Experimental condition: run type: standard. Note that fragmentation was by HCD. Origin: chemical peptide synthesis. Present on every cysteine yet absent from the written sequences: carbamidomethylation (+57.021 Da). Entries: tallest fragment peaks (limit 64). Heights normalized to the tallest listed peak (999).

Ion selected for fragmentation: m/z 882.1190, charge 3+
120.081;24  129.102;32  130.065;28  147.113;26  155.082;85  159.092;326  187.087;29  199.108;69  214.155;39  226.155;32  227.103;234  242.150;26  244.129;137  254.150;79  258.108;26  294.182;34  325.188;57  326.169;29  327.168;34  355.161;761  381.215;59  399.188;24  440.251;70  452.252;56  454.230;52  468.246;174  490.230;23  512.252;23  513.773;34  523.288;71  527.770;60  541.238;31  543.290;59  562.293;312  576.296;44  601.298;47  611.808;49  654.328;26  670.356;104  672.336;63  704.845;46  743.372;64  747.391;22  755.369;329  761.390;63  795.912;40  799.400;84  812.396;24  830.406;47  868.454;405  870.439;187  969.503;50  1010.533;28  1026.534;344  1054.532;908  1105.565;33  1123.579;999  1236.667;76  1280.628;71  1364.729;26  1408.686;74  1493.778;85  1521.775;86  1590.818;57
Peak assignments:
- y(1) +K, 147.11
- y(2) +F, 294.18
- y(3) +S, 381.22
- y(4) +A, 452.25
- y(5) +A, 523.29
- y(6) +F, 670.36
- y(7) +E, 799.40
- y(8) +A, 870.44
- y(9) +V, 969.50
- y(10) +G, 1026.53
- y(11) +P, 1123.58
- y(11)^2+, 562.29
- y(12) +L, 1236.67
- y(13) +Q, 1364.73
- y(14) +E, 1493.78
- y(14)^2+, 747.39
- y(15) +P, 1590.82
- y(15)^2+, 795.91
- b(5), 543.29
- b(7) +PD, 755.37
- b(8) +L, 868.45
- b(9) +W, 1054.53
- b(9)^2+, 527.77
- b(10)^2+ +P, 576.30
- b(11) +E, 1280.63
- b(12) +Q, 1408.69
- b(12)^2+, 704.85
- b(13) +L, 1521.78
- b(13)^2+, 761.39
- y(1)-H2O, 129.10
- y(6)-NH3^2+, 327.17
- y(11)-H2O, 1105.57
- internal-PG, 155.08
- internal-PE-CO, 199.11
- internal-QL-CO, 214.16
- internal-PE, 227.10
- internal-QL, 242.15
- internal-PGV, 254.15
- internal-EQ, 258.11
- internal-PGVA, 325.19
- internal-PDL, 326.17
- internal-PEQ, 355.16
- internal-PGVAE, 454.23
- internal-PEQL, 468.25
- internal-PDLW, 512.25
- internal-WPEQ, 541.24
- internal-PGVAEF, 601.30
- imm F, 120.08
- imm W, 159.09
Putative peptide: LDRASPDLWPEQLPGVAEFAASFK - 99%
Molecular formula: C122H182N30O36
Calculated mass: 2643.3333 Da
Error: +0.7 ppm
Matched intensity: 91%
Cleavages seen: 18 of 23
Order not fixed by the main ion series: L1-S5, P6-D7